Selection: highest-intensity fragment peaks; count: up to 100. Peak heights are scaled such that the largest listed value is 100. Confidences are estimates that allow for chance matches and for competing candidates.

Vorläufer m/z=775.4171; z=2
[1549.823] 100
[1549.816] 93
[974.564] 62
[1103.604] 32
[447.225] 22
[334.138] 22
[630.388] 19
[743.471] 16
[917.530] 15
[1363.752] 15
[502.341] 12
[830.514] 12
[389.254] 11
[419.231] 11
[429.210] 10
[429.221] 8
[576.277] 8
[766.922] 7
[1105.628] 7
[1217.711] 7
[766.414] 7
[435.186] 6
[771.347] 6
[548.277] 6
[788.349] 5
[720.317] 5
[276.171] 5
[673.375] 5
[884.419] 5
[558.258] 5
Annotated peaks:
| m/z | ion |
|---|---|
| 1549.823 | precursor+ |
| 974.564 | y9+ |
| 1103.604 | y10+ |
| 447.225 | b4+ |
| 334.138 | b3+ |
| 630.388 | y5+ |
| 743.471 | y6+ |
| 917.530 | y8+ |
| 1363.752 | y12+ |
| 502.341 | y4+ |
| 830.514 | y7+ |
| 389.254 | y3+ |
| 419.231 | a4+ |
| 429.210 | b4-H2O+ |
| 576.277 | b5+ |
| 766.922 | precursor-H2O++ 13C |
| 766.414 | precursor-H2O++ |
| 720.317 | b7+ |
| 276.171 | y2+ |
| 673.375 | y12-H2O++ |
| 558.258 | b5-H2O+ |
Candidates:
- EGFIEGSSLQLLTR	0.99
Molecular formula: C68H112N18O23 | Monoisotopic mass: 1548.8148 Da | Mass error: +3.1 ppm | Matched intensity: 74% | Precursor neutral mass: 1548.820 Da | Order not shown by the fragments: E1-G2, T13-R14

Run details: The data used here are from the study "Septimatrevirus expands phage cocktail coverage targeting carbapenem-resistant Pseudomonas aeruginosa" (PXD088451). Enzymatic digestion was performed using trypsin. Instrument for these spectra: timsTOF HT.